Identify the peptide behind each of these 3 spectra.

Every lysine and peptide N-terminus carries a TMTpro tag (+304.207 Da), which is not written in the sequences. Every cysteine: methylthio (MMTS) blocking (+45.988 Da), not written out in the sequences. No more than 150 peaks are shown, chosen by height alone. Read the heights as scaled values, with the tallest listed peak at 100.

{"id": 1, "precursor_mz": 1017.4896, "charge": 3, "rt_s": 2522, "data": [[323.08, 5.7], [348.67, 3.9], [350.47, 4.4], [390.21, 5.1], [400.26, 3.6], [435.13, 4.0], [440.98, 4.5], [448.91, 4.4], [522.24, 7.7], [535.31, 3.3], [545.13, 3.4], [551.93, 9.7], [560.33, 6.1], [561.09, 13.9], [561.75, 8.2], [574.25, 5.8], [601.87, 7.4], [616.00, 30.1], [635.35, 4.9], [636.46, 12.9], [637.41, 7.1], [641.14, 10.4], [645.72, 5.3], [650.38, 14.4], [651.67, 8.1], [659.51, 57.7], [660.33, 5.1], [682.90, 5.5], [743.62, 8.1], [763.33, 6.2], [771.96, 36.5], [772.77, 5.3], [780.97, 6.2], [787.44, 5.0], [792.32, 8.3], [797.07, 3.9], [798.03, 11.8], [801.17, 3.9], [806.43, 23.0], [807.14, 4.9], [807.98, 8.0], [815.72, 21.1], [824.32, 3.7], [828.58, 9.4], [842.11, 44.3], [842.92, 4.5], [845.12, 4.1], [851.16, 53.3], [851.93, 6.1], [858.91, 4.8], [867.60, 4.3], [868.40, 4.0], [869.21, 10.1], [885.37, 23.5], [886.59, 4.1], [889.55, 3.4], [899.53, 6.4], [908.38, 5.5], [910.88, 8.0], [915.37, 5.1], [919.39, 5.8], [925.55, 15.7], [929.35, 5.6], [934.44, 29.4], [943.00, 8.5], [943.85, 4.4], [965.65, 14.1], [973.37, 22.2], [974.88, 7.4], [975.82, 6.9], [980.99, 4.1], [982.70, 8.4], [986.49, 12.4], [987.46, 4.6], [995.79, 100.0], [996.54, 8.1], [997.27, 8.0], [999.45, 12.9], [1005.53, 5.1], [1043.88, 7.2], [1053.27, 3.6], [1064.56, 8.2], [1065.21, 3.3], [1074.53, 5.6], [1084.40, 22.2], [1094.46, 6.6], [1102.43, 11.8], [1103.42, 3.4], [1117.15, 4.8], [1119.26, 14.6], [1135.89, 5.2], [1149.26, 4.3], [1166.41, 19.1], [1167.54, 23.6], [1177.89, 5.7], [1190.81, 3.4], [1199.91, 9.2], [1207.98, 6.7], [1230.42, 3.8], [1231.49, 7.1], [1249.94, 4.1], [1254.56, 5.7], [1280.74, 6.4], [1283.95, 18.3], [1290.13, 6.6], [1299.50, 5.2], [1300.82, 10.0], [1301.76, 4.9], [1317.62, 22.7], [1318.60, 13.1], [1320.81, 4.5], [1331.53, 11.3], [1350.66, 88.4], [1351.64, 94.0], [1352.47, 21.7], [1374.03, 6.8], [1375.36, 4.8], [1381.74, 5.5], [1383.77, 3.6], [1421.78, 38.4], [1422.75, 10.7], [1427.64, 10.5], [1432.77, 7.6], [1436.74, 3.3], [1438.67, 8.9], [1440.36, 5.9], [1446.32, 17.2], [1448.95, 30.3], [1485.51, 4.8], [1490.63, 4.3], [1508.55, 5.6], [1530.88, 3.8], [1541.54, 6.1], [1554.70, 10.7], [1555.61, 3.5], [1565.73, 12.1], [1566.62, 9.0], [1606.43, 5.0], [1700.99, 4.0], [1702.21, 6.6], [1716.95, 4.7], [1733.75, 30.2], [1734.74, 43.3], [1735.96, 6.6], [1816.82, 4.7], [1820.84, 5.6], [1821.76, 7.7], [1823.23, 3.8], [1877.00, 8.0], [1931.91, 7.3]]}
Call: NMSPSSGHQSPAGSAPSPALSYSSAGSAR
P(correct): 0.99
Molecular formula: C120[13C]7H201N37[15N]2O46S
Error: -0.5 ppm
Species: Homo sapiens
Identified fragments: 390.21 -> y(4), 635.35 -> y(7) +SSA, 885.37 -> y(9) +SY, 1166.41 -> y(12) +PAL, 1350.66 -> y(14) +PS, 1421.78 -> y(15) +A, 1565.73 -> y(17) +GS, 1733.75 -> y(19) +PA, 1820.84 -> y(20) +S, 910.88 -> y(20)^2+, 908.38 -> b(6), 965.65 -> b(7) +G, 1102.43 -> b(8) +H, 551.93 -> b(8)^2+, 1230.42 -> b(9) +Q, 616.00 -> b(9)^2+, 1317.62 -> b(10) +S, 659.51 -> b(10)^2+, 743.62 -> b(12)^2+ +PA, 771.96 -> b(13)^2+ +G, 815.72 -> b(14)^2+ +S, 851.16 -> b(15)^2+ +A, 899.53 -> b(16)^2+ +P, 943.00 -> b(17)^2+ +S, 1331.53 -> b(25)^2+, 1438.67 -> b(28)^2+ +GSA, 1084.40 -> b(8)-H2O, 806.43 -> b(14)-H2O^2+, 842.11 -> b(15)-H2O^2+, 982.70 -> b(18)-H2O^2+, 522.24 -> a(2), 1103.42 -> b(8) iso1, 1318.60 -> b(10) iso1, 1422.75 -> y(15) iso1, 1566.62 -> y(17) iso1, 1821.76 -> y(20) iso1

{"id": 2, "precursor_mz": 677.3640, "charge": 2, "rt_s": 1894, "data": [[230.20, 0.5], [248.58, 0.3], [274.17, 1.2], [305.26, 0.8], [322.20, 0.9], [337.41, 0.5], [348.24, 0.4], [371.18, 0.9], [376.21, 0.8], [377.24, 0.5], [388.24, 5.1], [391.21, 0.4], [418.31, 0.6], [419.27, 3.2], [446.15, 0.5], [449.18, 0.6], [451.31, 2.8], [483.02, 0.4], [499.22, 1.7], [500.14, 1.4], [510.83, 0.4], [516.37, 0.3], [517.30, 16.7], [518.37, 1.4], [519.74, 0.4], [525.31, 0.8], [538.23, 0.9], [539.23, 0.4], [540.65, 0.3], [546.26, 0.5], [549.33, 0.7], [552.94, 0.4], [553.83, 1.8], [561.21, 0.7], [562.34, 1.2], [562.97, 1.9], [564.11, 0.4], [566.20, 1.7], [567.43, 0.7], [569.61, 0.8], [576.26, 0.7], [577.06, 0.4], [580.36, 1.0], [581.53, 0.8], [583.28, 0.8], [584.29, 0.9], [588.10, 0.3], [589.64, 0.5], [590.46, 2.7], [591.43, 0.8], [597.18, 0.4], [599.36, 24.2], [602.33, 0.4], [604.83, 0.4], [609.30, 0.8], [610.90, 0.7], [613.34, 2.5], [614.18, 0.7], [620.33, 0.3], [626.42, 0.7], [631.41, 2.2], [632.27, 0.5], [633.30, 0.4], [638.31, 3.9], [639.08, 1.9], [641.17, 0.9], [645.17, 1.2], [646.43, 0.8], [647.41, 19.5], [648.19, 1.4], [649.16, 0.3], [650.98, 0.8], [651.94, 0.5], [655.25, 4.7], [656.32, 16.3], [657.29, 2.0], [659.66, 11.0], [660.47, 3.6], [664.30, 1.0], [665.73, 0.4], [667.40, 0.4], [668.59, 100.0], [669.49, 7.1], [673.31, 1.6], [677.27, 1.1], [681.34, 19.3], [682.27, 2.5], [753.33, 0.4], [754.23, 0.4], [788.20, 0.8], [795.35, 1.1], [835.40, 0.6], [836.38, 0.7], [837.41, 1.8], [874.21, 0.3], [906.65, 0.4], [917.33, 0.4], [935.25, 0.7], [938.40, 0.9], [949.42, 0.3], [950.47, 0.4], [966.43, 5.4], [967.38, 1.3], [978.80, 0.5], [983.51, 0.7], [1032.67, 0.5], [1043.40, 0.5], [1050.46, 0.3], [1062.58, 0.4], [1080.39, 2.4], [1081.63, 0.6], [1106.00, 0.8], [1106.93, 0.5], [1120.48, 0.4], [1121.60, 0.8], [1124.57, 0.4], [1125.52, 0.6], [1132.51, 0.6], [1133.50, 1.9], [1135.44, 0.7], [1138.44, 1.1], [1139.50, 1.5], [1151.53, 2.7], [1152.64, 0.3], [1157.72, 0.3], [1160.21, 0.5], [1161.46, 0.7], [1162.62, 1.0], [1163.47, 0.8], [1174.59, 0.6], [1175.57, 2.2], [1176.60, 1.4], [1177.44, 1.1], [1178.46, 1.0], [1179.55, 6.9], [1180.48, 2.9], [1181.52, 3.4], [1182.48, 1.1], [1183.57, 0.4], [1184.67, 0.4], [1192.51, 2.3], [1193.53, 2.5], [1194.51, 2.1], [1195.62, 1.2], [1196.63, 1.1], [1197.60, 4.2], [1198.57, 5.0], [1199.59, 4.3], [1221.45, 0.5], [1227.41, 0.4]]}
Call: NFDRENVR
P(correct): 0.99
Molecular formula: C51[13C]7H93N17[15N]2O18
Error: +1.0 ppm
Species: Homo sapiens
Identified fragments: 388.24 -> y(3) +NVR, 517.30 -> y(4) +E, 419.27 -> b(1) +N, 681.34 -> b(3) +FD, 966.43 -> b(5) +RE, 1179.55 -> b(7) +NV, 656.32 -> y(5)-NH3, 1151.53 -> a(7), 668.59 -> precursor-H2O^2+, 518.37 -> y(4) iso1, 657.29 -> y(5)-NH3 iso1, 682.27 -> b(3) iso1, 967.38 -> b(5) iso1, 1180.48 -> b(7) iso1

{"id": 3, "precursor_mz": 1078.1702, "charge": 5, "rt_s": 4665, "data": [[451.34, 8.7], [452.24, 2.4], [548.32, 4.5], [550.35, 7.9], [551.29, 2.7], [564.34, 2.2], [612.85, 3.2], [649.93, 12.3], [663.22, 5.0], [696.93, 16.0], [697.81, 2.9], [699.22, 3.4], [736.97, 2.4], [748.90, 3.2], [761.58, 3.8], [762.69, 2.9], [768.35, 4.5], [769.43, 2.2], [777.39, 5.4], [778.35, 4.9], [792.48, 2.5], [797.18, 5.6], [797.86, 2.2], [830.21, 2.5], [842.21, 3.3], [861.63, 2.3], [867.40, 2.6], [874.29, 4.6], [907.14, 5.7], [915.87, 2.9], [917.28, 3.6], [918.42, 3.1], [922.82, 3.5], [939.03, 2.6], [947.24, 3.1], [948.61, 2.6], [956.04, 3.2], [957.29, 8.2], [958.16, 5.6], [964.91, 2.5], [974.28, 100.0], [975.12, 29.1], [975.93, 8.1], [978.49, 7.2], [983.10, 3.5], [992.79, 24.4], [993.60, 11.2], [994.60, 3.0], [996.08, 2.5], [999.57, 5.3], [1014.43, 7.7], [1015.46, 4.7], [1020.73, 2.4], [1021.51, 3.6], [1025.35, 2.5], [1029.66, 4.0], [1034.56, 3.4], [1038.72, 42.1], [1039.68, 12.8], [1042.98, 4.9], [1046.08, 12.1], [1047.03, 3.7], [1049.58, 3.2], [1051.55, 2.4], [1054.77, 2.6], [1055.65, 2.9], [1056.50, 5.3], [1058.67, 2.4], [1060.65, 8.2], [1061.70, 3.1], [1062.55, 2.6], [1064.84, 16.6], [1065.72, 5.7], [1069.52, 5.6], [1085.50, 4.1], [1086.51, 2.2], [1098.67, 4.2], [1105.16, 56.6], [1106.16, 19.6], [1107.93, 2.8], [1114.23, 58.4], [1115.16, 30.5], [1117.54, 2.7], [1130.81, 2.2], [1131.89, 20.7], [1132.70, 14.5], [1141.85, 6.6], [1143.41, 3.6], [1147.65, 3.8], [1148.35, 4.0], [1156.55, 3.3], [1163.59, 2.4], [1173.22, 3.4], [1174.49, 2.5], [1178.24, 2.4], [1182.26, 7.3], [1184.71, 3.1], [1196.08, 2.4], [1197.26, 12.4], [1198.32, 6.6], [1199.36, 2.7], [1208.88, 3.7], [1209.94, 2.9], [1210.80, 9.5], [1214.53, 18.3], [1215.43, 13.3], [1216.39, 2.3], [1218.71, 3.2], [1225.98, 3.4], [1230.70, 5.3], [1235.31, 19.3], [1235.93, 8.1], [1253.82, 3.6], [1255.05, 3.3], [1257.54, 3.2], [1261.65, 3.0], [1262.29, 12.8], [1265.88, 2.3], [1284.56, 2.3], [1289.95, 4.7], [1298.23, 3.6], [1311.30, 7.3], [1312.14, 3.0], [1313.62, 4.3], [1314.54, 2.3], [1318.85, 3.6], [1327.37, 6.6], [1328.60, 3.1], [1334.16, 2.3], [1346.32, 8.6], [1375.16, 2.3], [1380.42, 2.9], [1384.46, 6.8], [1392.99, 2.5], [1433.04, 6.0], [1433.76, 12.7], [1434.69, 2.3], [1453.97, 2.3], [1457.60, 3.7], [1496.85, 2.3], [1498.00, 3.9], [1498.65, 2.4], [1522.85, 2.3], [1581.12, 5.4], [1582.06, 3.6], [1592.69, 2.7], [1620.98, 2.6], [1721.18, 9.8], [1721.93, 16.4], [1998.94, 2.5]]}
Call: TEEQKTEVEETAGSVPAEELVEMDAEPQEAEPAKELVK
P(correct): 0.99
Molecular formula: C208[13C]28H385N47[15N]8O83S
Error: +2.4 ppm
Species: Homo sapiens
Identified fragments: 451.34 -> y(1) +K, 550.35 -> y(2) +V, 1392.99 -> y(7), 696.93 -> y(7)^2+, 1721.93 -> y(10) +EAE, 974.28 -> y(12)^2+ +PQ, 1038.72 -> y(13)^2+ +E, 1131.89 -> y(15)^2+ +DA, 1197.26 -> y(16)^2+ +M, 1235.93 -> y(29)^3+, 957.29 -> b(11)^2+, 992.79 -> b(12)^2+ +A, 1064.84 -> b(14)^2+ +GS, 1114.23 -> b(15)^2+ +V, 1721.18 -> b(26)^2+, 1105.16 -> b(15)-H2O^2+, 452.24 -> y(1) iso1, 551.29 -> y(2) iso1

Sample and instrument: The sample under study is from Homo sapiens. Sample details: strain: neuroblastoma cell line expressing inducible ALK-BirA*; material: cells; extract: streptavidin pull-down of biotinylated proteins. Digestion: trypsin. The peptide ions were fragmented by CID; the mass spectrometer was Orbitrap Fusion Lumos. MS2 resolution: low (0.5 m/z tolerance).